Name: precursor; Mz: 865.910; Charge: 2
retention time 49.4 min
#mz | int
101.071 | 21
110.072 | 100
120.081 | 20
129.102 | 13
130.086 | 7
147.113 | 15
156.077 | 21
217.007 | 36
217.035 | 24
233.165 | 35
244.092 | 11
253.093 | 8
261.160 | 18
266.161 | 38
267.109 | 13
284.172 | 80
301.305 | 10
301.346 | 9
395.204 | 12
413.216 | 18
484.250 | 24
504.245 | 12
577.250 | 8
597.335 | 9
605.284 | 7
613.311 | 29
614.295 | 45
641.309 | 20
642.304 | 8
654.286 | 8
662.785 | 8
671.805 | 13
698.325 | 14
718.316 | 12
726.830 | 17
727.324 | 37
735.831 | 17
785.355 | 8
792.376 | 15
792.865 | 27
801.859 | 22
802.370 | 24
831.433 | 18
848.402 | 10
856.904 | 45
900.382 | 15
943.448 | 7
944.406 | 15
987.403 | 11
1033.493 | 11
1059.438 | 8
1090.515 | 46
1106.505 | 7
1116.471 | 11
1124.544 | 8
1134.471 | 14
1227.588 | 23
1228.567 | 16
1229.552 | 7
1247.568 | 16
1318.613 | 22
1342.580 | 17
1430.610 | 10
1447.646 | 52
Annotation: 147.11: y1 +K | 284.17: y2 +H | 413.22: y3 +E | 484.25: y4 +A | 597.34: y5 +L | 831.43: y7 +SF | 1033.49: y9 +SD | 1090.52: y10 +G | 1227.59: y11 +H | 614.30: y11++ | 671.81: y12++ +D | 735.83: y13++ +Q | 792.38: y14++ +L | 261.16: b2 +FL | 504.25: b4 +QD | 641.31: b5 +H | 698.33: b6 +G | 785.36: b7 +S | 900.38: b8 +D | 987.40: b9 +S | 1134.47: b10 +F | 1247.57: b11 +L | 1318.61: b12 +A | 1447.65: b13 +E | 792.87: b14++ +H | 129.10: y1-H2O | 130.09: y1-NH3 | 266.16: y2-H2O | 395.20: y3-H2O | 605.28: y11-H2O++ | 726.83: y13-H2O++ | 727.32: y13-NH3++ | 1116.47: b10-H2O | 1229.55: b11-H2O | 1430.61: b13-NH3 | 233.17: a2 | 613.31: a5 | 856.90: prec-H2O++ | 244.09: int. QD | 253.09: int. DH | 267.11: int. EH | 101.07: imm. Q | 110.07: imm. H | 120.08: imm. F
Putative peptide: FLQDHGSDSFLAEHK
Chance of being right: 99%
Theoretical neutral mass: 1729.8060 Da | Backbone bonds with an ion: 14 of 14 | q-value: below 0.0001 | From protein: Peptidyl-prolyl cis-trans isomerase FKBP3 (Fkbp3, Q62446) | Location: 28-42 | Taxon: Mus musculus | Observed mass: 1729.805 Da | Residues the ladder does not order: none

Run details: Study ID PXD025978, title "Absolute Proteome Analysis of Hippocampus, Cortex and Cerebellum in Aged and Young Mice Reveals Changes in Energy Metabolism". The analysed material came from Mus musculus. Experimental condition: strain: C57BL/10J; extract: SDS lysate, MED FASP LysC and trypsin digest. Digestion was done with trypsin. These are HCD spectra acquired on Q Exactive HF.